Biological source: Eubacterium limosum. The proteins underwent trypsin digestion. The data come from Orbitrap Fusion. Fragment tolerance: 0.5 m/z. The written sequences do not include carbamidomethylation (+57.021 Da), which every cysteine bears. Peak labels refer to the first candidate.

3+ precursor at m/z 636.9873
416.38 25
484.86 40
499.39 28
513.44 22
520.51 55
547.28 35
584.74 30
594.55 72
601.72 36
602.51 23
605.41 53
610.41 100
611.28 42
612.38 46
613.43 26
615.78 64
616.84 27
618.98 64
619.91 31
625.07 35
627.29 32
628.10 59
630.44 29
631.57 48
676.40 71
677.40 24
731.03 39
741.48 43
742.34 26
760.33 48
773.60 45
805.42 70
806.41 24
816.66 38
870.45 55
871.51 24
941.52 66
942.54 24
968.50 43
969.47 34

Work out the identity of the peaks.
416.38: y3 +LKR, 547.28: y4 +M, 676.40: y5 +E, 805.42: y6 +E, 968.50: y7 +Y, 520.51: y8^2 +A, 584.74: y9^2 +E, 499.39: b5, 612.38: b6 +I, 741.48: b7 +E, 870.45: b8 +E, 941.52: b9 +A, 677.40: y5 iso1, 742.34: b7 iso1, 806.41: y6 iso1, 871.51: b8 iso1, 942.54: b9 iso1

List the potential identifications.
RDLGGIEEAYEEMLKR (0.99)

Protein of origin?
Phosphoribosylaminoimidazole-succinocarboxamide synthase (purC, A0AAC9QVI7), residues 217 to 232.

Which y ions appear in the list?
y3, y4, y5, y6, y7, y8 and y9.

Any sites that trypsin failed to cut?
2, located after R1 and K15.